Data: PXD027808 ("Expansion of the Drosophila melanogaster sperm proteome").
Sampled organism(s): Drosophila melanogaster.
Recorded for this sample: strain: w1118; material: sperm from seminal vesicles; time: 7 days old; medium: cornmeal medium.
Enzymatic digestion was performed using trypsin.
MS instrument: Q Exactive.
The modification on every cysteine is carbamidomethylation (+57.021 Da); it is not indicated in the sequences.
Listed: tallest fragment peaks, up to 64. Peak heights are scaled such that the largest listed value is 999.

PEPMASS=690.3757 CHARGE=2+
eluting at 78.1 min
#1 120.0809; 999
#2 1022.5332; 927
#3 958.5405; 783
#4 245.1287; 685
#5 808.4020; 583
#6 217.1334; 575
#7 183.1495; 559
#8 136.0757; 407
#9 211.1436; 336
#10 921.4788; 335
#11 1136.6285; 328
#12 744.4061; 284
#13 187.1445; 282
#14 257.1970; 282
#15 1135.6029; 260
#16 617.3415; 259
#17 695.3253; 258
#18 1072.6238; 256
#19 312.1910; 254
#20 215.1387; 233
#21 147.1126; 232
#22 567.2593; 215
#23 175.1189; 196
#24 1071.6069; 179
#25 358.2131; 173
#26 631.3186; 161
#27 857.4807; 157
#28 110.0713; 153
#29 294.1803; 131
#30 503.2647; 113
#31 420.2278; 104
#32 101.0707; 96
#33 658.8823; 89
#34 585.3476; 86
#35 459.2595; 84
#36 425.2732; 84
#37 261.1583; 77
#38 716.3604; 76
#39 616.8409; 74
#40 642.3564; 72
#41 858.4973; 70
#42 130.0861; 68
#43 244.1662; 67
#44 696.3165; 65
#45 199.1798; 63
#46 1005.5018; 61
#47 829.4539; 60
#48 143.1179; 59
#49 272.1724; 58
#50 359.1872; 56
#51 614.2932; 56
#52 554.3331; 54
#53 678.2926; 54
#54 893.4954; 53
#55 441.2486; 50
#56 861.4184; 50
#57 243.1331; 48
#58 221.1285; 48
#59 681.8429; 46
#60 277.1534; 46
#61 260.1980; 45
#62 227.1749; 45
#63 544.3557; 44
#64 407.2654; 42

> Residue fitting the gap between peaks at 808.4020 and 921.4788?
Observed difference: 113.0768. Matching residue: leucine or isoleucine (L/I). Residue mass: 113.0841.

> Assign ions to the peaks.
y1 (147.1126); y2 (260.1980); y3 (420.2278); y4 (567.2593); y5 (695.3253); y6 (808.4020); y7 (921.4788); y8 (1022.5332); y9 (1135.6029); y10++ (616.8409); b2 (245.1287); b3 (358.2131); b4 (459.2595); y1-NH3 (130.0861); y5-CH4SO (631.3186); y5-NH3 (678.2926); y6-CH4SO (744.4061); y8-CH4SO (958.5405); y8-NH3 (1005.5018); y8-NH3++ (503.2647); b4-H2O (441.2486); b5-H2O (554.3331); a2 (217.1334); internal PI-CO (183.1495); internal IT-CO (187.1445); internal LL-CO (199.1798); internal PI (211.1436); internal IT (215.1387); internal LL (227.1749); internal PIT-H2O (294.1803); internal PIT (312.1910); internal PITL (425.2732); imm. Q (101.0707); imm. F (120.0809)

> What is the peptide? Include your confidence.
{"FPITLLQM(ox)CLK": "99%"}